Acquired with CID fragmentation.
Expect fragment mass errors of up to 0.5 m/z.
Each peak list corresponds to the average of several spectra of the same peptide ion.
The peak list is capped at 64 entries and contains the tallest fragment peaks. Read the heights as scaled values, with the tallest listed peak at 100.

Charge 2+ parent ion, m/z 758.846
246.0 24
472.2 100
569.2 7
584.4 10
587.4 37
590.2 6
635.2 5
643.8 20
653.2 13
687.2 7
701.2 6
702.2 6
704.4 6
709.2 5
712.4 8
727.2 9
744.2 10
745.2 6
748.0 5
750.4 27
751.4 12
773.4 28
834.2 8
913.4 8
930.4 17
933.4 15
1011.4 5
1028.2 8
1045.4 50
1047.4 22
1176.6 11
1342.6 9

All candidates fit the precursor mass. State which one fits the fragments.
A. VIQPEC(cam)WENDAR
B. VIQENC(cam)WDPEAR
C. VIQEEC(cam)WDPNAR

B, namely VIQENC(cam)WDPEAR. Ion matches (b and y): 7 for A, 14 for B and 6 for C.

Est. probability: 99%
Fragment ions:
246.0: y2+
472.2: y4+
569.2: y5-H2O+
584.4: b5+
587.4: y5+
643.8: y10-H2O++
653.2: y10++
709.2: y11++
727.2: b6-NH3+
744.2: b6+
773.4: y6+
913.4: b7-NH3+
930.4: b7+
933.4: y7+
1045.4: b8+
1047.4: y8+
1176.6: y9+
1342.6: b11+